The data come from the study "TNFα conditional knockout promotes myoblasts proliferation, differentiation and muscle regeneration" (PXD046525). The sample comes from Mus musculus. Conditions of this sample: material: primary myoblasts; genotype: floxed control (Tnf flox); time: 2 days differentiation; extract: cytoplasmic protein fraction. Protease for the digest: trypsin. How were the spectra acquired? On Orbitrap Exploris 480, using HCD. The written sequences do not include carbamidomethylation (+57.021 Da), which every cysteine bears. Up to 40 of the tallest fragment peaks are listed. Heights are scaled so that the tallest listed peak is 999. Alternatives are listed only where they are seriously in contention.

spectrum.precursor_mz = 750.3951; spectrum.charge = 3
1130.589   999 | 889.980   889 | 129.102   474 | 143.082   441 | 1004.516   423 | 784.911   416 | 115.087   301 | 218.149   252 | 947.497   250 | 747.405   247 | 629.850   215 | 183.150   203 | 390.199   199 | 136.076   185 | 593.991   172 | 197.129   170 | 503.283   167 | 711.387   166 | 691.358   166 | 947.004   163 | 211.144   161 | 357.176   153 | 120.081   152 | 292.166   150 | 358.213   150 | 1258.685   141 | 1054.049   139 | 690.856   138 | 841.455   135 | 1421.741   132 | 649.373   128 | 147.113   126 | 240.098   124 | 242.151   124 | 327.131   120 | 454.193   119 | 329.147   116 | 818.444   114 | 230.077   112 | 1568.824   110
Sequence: AAVDNPIFYKPNTAMLLGDAK [0.99]
Molecular formula: C102H161N25O30S; Share of listed intensity explained: 90%; Bonds covered: 15 of 20; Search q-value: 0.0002; Stretches of unproven order: P11-T13, M15-L16, G18-D19
Peak annotations: 115.087 (a2), 120.081 (Imm-F), 129.102 (y1-H2O), 136.076 (Imm-Y), 143.082 (b2), 147.113 (y1), 183.150 (internal-PI-CO), 211.144 (internal-PI), 218.149 (y2), 230.077 (internal-DN), 242.151 (b3), 292.166 (internal-YK), 327.131 (internal-DNP), 329.147 (internal-VDN), 357.176 (b4), 358.213 (internal-PIF), 390.199 (y4), 454.193 (b5-NH3), 503.283 (y5), 629.850 (y12++), 649.373 (internal-PIFYK), 747.405 (y7), 784.911 (y14++), 818.444 (y8), 841.455 (y15++), 889.980 (y16++), 947.004 (y17++), 947.497 (y17++ isotope), 1004.516 (y18++), 1054.049 (y19++), 1130.589 (y11), 1258.685 (y12), 1421.741 (y13), 1568.824 (y14)